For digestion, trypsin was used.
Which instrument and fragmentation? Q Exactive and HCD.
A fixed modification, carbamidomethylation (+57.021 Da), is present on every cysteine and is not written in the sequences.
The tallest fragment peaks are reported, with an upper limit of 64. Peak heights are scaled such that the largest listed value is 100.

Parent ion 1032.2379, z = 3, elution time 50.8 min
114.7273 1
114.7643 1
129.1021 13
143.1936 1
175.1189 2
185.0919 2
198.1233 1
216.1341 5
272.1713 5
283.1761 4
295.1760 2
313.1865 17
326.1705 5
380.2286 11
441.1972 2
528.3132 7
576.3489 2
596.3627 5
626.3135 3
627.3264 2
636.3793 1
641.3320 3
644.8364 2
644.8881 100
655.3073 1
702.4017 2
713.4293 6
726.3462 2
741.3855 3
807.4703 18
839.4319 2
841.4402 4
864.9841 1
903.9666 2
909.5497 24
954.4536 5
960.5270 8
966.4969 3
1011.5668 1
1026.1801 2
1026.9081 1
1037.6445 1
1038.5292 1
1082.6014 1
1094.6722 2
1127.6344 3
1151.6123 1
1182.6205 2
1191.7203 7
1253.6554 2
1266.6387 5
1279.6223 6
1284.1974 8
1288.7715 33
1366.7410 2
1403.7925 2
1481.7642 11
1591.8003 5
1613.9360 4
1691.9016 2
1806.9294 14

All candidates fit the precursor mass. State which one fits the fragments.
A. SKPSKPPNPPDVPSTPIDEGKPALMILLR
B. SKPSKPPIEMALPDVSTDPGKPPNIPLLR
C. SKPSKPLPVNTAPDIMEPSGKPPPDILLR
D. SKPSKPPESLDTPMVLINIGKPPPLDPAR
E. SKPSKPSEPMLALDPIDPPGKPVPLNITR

Candidate E, SKPSKPSEPMLALDPIDPPGKPVPLNITR. Count the b and y ions that match: 5 for A, 6 for B, 5 for C, 5 for D and 29 for E.

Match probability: 99%
Identified fragments: 644.8881 -> y12^2, 1288.7715 -> y12, 909.5497 -> y8, 807.4703 -> y15^2, 313.1865 -> b3, 1806.9294 -> b17, 1481.7642 -> b14, 380.2286 -> int(PPGK), 960.5270 -> y27^3, 1284.1974 -> y24^2, 1191.7203 -> y11, 528.3132 -> b5, 713.4293 -> y6, 216.1341 -> b2, 326.1705 -> int(LDP), 596.3627 -> y11^2, 841.4402 -> b8, 1613.9360 -> y15, 283.1761 -> int(PGK), 1127.6344 -> y21^2, 641.3320 -> int(PMLALD), 626.3135 -> int(PSKPSE), 741.3855 -> b14^2, 903.9666 -> b17^2, 702.4017 -> y13^2, 1403.7925 -> y13, 175.1189 -> y1, 1094.6722 -> y10, 627.3264 -> b12^2, 1366.7410 -> b13, 185.0919 -> int(PS), 1691.9016 -> b16, 1253.6554 -> b12, 576.3489 -> int(PPGKPV), 1182.6205 -> b11, 441.1972 -> int(DPID), 295.1760 -> b3-18, 864.9841 -> y16^2, 655.3073 -> int(PSEPML), 636.3793 -> y12-17^2, 198.1233 -> b2-18, 1037.6445 -> y9